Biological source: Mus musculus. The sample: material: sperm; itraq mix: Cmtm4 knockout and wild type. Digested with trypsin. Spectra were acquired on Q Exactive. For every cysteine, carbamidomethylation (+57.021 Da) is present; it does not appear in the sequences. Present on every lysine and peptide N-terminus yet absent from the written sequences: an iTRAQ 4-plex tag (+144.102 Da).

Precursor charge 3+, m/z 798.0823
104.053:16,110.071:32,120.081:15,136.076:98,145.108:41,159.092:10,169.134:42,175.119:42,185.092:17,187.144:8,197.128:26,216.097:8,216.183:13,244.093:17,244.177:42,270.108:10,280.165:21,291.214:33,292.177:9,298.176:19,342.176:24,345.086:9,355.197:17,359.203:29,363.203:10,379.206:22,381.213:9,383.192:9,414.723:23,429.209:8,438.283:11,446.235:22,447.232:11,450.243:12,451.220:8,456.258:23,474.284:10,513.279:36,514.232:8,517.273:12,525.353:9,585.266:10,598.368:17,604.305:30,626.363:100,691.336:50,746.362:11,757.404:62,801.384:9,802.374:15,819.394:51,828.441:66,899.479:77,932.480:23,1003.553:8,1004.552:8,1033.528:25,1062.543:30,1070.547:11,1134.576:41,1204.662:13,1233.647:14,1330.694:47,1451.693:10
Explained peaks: b5 626.363, imm Y 136.076, b8 899.479, b7 828.441, b6 757.404, y8 819.394, y7 691.336, y13 1330.694, b1 244.177, y1 175.119, PV-CO internal 169.134, y11 1134.576, whole tag 145.108, b4 513.279, b9 1062.543, y6 604.305, y3 359.203, PV internal 197.128, y10 1033.528, y3-NH3 342.176, y9 932.480, b3 456.258, y4 446.235, PVT-H2O internal 280.165, PVT internal 298.176, a5 598.368, SP internal 185.092, imm M 104.053, y8-NH3 802.374, y12 1233.647, a1 216.183, y5 517.273, PDGIMA internal 585.266, PDG internal 270.108, PDGI internal 383.192, y8-H2O 801.384, y4-NH3 429.209, PDGIM internal 514.232, QS internal 216.097
Rank 1: VPDGIMAAYPVTTLQSSASPSR
Estimated probability: 0.99
Could also be: none in contention
Monoisotopic mass: 2391.2226 Da
Matched intensity: 79%
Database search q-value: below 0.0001
Protein match: Hormone-sensitive lipase (Lipe, P54310)
Protein positions: 443-464
Precursor neutral mass: 2391.225 Da
Order not fixed by the main ion series: P2-D3, P20-S21